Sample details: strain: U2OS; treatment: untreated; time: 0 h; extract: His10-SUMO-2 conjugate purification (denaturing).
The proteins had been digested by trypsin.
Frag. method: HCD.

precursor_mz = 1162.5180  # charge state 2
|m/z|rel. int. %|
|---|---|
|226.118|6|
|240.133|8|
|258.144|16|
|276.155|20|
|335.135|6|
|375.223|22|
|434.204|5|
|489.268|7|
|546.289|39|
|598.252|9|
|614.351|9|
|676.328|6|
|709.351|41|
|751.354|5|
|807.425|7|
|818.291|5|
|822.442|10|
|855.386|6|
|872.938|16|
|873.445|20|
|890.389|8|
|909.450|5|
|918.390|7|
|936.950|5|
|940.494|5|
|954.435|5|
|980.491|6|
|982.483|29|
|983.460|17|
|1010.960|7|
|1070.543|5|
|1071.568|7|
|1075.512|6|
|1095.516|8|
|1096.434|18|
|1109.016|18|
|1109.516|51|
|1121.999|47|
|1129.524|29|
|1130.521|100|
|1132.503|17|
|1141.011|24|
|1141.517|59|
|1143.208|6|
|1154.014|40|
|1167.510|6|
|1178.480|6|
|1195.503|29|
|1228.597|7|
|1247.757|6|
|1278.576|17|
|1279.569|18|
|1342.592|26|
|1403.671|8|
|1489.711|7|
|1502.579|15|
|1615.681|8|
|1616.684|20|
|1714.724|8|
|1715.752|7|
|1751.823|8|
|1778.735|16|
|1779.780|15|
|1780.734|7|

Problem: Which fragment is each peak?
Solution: y2+ +EK at 276.155, y3+ +V at 375.223, y4+ +N at 489.268, y5+ +G at 546.289, y6+ +Y at 709.351, y7+ +L at 822.442, y8+ +C[+57.0215] at 982.483, y9+ +F at 1129.524, y10+ +V at 1228.597, y12+ +FN at 1489.711, y14++ +RV at 872.938, b8+ at 1096.434, b9+ +V at 1195.503, b9++ at 598.252, b10+ +F at 1342.592, b11+ +C[+57.0215] at 1502.579, b12+ +L at 1615.681, b13+ +Y at 1778.735, b14++ +G at 918.390, y2-H2O+ at 258.144, b6-NH3+ at 818.291, b9-NH3+ at 1178.480, precursor-CH4SO++ at 1130.521, precursor-NH3++ at 1154.014, internal YGN at 335.135, internal YGNV at 434.204, y14++ iso1 at 873.445

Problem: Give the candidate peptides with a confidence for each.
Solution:
1. [+43.0058]-M[+15.9949]NC[+57.0215]DRVFNVFC[+57.0215]LYGNVEK, probability 0.99

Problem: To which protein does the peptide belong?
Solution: Heterogeneous nuclear ribonucleoprotein L (HNRNPL, P14866), residues 394 to 411.

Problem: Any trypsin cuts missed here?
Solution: 1; cleavage was missed after R5.

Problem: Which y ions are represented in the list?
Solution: y2, y3, y4, y5, y6, y7, y8, y9, y10, y12 and y14.